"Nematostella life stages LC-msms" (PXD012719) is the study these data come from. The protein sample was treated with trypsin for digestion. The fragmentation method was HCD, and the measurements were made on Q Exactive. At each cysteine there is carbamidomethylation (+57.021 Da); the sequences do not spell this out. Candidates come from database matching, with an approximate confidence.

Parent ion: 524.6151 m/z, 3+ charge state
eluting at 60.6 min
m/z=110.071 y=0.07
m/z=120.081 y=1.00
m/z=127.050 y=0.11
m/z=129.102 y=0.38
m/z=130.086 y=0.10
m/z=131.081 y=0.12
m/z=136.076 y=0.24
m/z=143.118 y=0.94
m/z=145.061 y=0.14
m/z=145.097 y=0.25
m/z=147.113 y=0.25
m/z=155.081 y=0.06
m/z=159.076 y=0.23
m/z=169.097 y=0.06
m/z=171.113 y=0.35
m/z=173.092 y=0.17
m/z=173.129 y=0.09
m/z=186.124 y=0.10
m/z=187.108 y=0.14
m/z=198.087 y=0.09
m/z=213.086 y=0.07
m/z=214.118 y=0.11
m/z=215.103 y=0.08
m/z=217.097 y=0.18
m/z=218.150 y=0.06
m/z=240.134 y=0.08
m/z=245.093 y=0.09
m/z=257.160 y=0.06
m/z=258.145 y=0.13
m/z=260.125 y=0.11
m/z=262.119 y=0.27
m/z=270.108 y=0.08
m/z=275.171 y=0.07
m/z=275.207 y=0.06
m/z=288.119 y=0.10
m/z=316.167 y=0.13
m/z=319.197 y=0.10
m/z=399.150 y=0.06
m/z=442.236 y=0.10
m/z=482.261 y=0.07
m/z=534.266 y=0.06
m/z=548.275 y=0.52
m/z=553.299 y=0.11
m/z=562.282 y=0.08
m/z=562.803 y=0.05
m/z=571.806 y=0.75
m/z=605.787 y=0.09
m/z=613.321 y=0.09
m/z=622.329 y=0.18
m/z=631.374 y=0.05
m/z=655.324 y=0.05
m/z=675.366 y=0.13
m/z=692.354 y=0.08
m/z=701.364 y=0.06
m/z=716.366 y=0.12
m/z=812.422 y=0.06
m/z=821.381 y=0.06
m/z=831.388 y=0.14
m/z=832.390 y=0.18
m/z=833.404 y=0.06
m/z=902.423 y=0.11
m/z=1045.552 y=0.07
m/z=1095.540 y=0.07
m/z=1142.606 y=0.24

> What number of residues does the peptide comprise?
It contains 15 residues.

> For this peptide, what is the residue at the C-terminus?
It is lysine (K).

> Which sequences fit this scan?
1) AVSATPGDELENLKK - very high, 99%

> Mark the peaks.
129.102 y1-H2O; 130.086 y1-NH3; 143.118 a2; 147.113 y1; 171.113 b2; 240.134 b3-H2O; 258.145 b3; 260.125 int SAT; 270.108 int PGD; 275.207 y2; 399.150 int PGDE; 562.803 y10-H2O 2+; 571.806 y10 2+; 613.321 y11-H2O 2+; 622.329 y11 2+; 631.374 y5; 692.354 y13-H2O 2+; 701.364 y13 2+; 1045.552 y9; 1142.606 y10
Further peaks fit a co-eluting peptide: FNVDPDAHLSAEQK [z=3] - 262.119 b2; 275.171 y2; 562.282 y5; 675.366 y6; 812.422 y7; 1095.540 y10